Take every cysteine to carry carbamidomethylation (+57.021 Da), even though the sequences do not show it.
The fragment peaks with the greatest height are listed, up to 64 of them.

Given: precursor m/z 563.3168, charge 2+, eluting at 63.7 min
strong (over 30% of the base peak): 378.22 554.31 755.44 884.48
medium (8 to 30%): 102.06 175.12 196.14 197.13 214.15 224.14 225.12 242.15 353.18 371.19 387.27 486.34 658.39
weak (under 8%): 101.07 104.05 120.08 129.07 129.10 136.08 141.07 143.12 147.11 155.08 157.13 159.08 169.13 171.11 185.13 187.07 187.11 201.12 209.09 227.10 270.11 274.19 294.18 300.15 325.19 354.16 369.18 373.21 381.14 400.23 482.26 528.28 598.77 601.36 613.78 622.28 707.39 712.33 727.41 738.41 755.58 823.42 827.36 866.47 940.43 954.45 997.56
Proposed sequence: QLEPGDVLVR [99%]
Mods: none; Chemical formula: C49H84N14O16; Theoretical neutral mass: 1124.6190 Da; Share of listed intensity explained: 77%; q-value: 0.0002; Observed mass: 1124.619 Da
Peaks accounted for:
755.44	y7+
378.22	y7++
554.31	p-H2O++
884.48	y8+
214.15	a2+
353.18	b3-H2O+
102.06	imm(E)
486.34	y4+
242.15	b2+
224.14	b2-H2O+
658.39	y6+
225.12	b2-NH3+
371.19	b3+
175.12	y1+
387.27	y3+
270.11	internal PGD
601.36	y5+
866.47	y8-H2O+
274.19	y2+
354.16	b3-NH3+
101.07	a1+
997.56	y9+
738.41	y7-NH3+
155.08	internal PG
209.09	internal EP-H2O
369.18	internal PGDV
227.10	internal EP
482.26	internal PGDVL
622.28	b6-H2O+

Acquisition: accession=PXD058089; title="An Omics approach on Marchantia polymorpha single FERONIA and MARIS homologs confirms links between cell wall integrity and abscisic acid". Origin (species): Marchantia polymorpha. The sample: run type: fraction series; material: thallus with rhizoids; pooled conditions: Tak-1, Tak-2, Mpfer-1, Mpmri-1; extract: strong cation exchange fractionation; fraction: SCX fraction 5. The digesting enzyme was trypsin. Spectra were acquired by HCD fragmentation; the instrument was Q Exactive Plus.